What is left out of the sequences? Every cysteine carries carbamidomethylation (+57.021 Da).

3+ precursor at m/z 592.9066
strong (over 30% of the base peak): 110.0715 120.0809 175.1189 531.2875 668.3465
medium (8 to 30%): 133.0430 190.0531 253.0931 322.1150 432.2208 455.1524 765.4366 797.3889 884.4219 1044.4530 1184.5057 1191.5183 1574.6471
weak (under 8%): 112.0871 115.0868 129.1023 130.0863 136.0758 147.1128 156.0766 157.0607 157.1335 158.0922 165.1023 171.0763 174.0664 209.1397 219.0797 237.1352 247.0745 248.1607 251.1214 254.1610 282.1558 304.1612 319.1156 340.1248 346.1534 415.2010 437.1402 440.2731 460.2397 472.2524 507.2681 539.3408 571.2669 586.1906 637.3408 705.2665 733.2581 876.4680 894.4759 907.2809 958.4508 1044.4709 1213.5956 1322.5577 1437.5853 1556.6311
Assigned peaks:
  175.1189 y1 +R
  304.1612 y2 +E
  432.2208 y3 +Q
  531.2875 y4 +V
  668.3465 y5 +H
  797.3889 y6 +E
  884.4219 y7 +S
  1044.4530 y8 +C
  1191.5183 y9 +F
  1322.5577 y10 +M
  1437.5853 y11 +D
  1574.6471 y12 +H
  340.1248 b3 +SDH
  455.1524 b4 +D
  586.1906 b5 +M
  733.2581 b6 +F
  158.0922 y1-NH3
  1556.6311 y12-H2O
  322.1150 b3-H2O
  437.1402 b4-H2O
  705.2665 a6
  209.1397 HV-CO internal
  219.0797 DM-CO internal
  237.1352 HV internal
  247.0745 DM internal
  253.0931 DH internal
  110.0715 imm H
  112.0871 imm R-NH3
  120.0809 imm F
  133.0430 imm C(cam)
Suggested sequence: SDHDMFCSEHVQER, almost certain
Elemental formula: C71H105N23O27S2; Calculated monoisotopic mass: 1775.6992 Da; Precursor mass error: -0.7 ppm; Explained intensity: 69%; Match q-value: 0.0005; Neutral mass: 1775.698 Da

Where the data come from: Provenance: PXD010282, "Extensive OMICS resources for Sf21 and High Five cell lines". Species in the dataset: Spodoptera frugiperda and Trichoplusia ni. Conditions of this sample: strain: Sf21; material: cells; extract: tryptic peptides, high pH reversed-phase prefractionated; method: MaxQuant Andromeda peak list, HCD FTMS. Peptides were produced with trypsin as the protease. Fragment peaks have been charge-reduced to 1+ wherever their charge could be determined.